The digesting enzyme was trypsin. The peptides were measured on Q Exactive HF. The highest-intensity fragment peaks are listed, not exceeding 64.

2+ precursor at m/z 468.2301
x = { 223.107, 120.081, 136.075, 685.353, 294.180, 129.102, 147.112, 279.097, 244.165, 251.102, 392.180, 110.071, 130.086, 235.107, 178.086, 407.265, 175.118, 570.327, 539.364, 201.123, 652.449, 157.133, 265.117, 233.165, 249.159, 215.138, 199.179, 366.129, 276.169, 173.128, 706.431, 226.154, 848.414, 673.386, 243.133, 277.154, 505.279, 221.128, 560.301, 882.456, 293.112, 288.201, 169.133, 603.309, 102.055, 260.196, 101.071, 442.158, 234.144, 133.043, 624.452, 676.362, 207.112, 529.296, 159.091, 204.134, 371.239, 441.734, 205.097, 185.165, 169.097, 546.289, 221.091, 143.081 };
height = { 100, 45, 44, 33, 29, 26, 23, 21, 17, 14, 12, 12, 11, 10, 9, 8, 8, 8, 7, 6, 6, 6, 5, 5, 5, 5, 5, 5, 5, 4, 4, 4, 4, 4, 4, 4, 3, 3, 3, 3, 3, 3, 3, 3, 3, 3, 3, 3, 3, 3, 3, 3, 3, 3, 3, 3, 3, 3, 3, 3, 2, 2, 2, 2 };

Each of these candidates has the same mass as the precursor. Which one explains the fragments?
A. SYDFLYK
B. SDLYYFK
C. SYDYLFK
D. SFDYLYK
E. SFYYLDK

C.

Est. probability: 99%
Fragment assignments:
m/z 147.112: y1
m/z 294.180: y2
m/z 407.265: y3
m/z 570.327: y4
m/z 685.353: y5
m/z 848.414: y6
m/z 251.102: b2
m/z 366.129: b3
m/z 129.102: y1-H2O
m/z 130.086: y1-NH3
m/z 276.169: y2-H2O
m/z 277.154: y2-NH3
m/z 223.107: a2
m/z 279.097: internal YD
m/z 392.180: internal DYL
m/z 442.158: internal YDY
m/z 120.081: F immonium
m/z 136.075: Y immonium